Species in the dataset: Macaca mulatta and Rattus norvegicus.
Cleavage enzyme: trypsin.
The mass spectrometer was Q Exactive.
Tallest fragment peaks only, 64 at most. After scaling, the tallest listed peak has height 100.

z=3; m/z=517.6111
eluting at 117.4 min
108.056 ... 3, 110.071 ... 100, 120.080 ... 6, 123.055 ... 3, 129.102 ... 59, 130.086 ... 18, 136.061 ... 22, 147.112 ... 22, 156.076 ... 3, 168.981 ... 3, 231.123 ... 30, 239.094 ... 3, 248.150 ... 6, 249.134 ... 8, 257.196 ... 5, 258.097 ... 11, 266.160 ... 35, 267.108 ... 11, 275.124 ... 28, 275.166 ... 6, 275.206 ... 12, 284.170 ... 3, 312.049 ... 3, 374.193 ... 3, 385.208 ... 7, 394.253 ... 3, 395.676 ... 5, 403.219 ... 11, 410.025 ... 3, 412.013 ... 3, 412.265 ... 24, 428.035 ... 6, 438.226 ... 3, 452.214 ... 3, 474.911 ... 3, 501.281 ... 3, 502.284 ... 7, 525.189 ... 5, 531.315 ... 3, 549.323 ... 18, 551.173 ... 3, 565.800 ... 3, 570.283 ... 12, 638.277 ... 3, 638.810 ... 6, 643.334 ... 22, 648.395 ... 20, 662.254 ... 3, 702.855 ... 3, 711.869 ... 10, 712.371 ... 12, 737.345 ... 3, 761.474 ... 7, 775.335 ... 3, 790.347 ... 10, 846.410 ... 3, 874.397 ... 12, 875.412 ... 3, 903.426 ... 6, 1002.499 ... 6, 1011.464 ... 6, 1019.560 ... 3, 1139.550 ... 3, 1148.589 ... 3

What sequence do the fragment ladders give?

The 3+ precursor ion, m/z 517.6111, has neutral mass 1549.811 Da.

Start at 19.018 (water plus a proton) and follow the y series from the C-terminus:
y1 147.112: +128.094 = K
y2 275.206: +128.094 = K
y3 412.265: +137.059 = H
y4 549.323: +137.058 = H
y5 648.395: +99.072 = V
y6 761.474: +113.079 = L/I
y8 1019.560: +258.086 = perhaps E + E
y9 1148.589: +129.029 = E
Last y ion to whole peptide (MH+): 402.23 = an unassigned stretch

b series, N-terminal residue first, counted from a proton (1.007):
b2 266.160: +265.153 = a gap consistent with H + K
b3 403.219: +137.059 = H
b? 790.347: +387.128 = an unassigned stretch
b? 903.426: +113.079 = L/I
b? 1002.499: +99.073 = V
b? 1139.550: +137.051 = H
Spacing between the final b ion and MH+ minus water: 393.26 = an unassigned stretch

Together the steps give <265.153>HE<258.086>LVHHKK, with each open stretch written as its mass. L is written for L/I.

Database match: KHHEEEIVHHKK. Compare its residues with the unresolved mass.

- KH: calculated 265.154, observed 265.153
- EE: calculated 258.085, observed 258.086
Peptide mass: 1549.811 Da (calculated).

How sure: 0.99
Annotated peaks: immonium H = 110.071; y1-18 = 129.102; b2 = 266.160; int. HH = 275.124; y3 = 412.265; y1 = 147.112; y10^2 = 643.334; y5 = 648.395; y4 = 549.323; y1-17 = 130.086; b9^2 = 570.283; y2 = 275.206; y11^2+i = 712.371; int. HE = 267.108; b3 = 403.219; b6 = 790.347; y11^2 = 711.869; b2-17 = 249.134; b3-18 = 385.208; int. VHHK = 502.284; y6 = 761.474; b7 = 903.426; b10^2 = 638.810; b8 = 1002.499; y4^2 = 275.166; b2-18 = 248.150; y2-18 = 257.196; b6^2 = 395.676; int. HEEE = 525.189; y9-18^2 = 565.800; y8-18^2 = 501.281; int. VHH = 374.193; b9 = 1139.550; y3-18 = 394.253; y4-18 = 531.315; y11^3 = 474.911; y9 = 1148.589; y8 = 1019.560; b7^2 = 452.214; b11^2 = 702.855